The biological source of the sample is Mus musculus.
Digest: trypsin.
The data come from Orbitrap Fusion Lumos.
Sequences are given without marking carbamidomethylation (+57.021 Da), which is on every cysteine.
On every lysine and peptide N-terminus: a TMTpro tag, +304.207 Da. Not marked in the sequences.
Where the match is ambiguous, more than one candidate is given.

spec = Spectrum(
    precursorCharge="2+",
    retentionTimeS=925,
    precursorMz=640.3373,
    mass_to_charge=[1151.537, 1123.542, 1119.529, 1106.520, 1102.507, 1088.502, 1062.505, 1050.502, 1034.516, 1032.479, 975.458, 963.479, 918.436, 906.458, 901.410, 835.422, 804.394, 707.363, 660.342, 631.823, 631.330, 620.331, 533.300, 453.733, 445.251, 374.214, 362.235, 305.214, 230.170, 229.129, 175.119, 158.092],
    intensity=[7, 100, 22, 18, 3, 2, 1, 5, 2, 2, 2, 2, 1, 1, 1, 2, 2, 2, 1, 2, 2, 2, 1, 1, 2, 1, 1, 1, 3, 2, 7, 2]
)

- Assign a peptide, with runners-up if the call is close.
  GNGSSQAGAAR
Match confidence: 99%

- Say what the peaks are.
  175.119 y1+ +R, 374.214 y4+ +GAA, 445.251 y5+ +A, 660.342 y7+ +SQ, 804.394 y9+ +GS, 918.436 y10+ +N, 362.235 b1+ +G, 533.300 b3+ +NG, 620.331 b4+ +S, 707.363 b5+ +S, 835.422 b6+ +Q, 906.458 b7+ +A, 963.479 b8+ +G, 1034.516 b9+ +A, 158.092 y1-NH3+, 229.129 y2-NH3+, 901.410 y10-NH3+, 631.330 prec-H2O++, 631.823 prec-NH3++, 305.214 intact tag

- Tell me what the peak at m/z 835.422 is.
  The ion b6+ gives the peak at m/z 835.422; it corresponds to the first 6 residues (GNGSSQ), charge 1+.